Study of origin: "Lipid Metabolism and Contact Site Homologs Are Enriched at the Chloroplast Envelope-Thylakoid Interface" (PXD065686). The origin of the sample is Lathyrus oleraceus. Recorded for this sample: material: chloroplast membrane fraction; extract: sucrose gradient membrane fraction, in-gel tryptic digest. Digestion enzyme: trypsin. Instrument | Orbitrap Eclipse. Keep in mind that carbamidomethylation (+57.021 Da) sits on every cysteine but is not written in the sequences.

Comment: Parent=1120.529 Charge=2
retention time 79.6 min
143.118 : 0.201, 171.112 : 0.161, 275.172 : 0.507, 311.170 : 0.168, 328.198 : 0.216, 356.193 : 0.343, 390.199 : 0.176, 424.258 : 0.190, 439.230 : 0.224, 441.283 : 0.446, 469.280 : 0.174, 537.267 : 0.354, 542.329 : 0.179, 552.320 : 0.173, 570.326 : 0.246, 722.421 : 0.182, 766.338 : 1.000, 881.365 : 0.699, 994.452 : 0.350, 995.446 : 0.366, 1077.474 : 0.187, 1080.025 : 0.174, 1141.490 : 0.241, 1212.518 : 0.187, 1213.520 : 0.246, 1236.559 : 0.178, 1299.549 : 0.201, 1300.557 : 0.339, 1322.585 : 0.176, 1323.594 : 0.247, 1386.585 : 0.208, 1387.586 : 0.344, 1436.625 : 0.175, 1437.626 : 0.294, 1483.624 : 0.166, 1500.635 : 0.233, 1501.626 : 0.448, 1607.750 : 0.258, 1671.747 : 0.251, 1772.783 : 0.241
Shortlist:
1) GLAGGLTGLNSSAM[+15.9949]IDGGDFDGAK (almost certain)
Modifications: oxidation on M14; Calculated monoisotopic mass: 2239.0427 Da; Intensity explained: 71%; Bonds covered: 15 of 23; Residues whose order the peaks leave open: G1-L2, A3-G5, G8-L9, G17-D19, G22-K24
Peaks accounted for:
| m/z | ion |
|---|---|
| 143.118 | a2 |
| 171.112 | b2 |
| 275.172 | y3 |
| 328.198 | a5 |
| 356.193 | b5 |
| 390.199 | y4 |
| 441.283 | a6 |
| 469.280 | b6 |
| 537.267 | y5 |
| 542.329 | a7 |
| 552.320 | b7-H2O |
| 570.326 | b7 |
| 722.421 | b9-H2O |
| 766.338 | y8 |
| 881.365 | y9 |
| 994.452 | y10 |
| 1141.490 | y11 |
| 1212.518 | y12 |
| 1213.520 | y12 M+1 |
| 1299.549 | y13 |
| 1322.585 | y14-CH4SO |
| 1323.594 | y14-CH4SO M+1 |
| 1386.585 | y14 |
| 1387.586 | y14 M+1 |
| 1436.625 | y15-CH4SO |
| 1437.626 | y15-CH4SO M+1 |
| 1500.635 | y15 |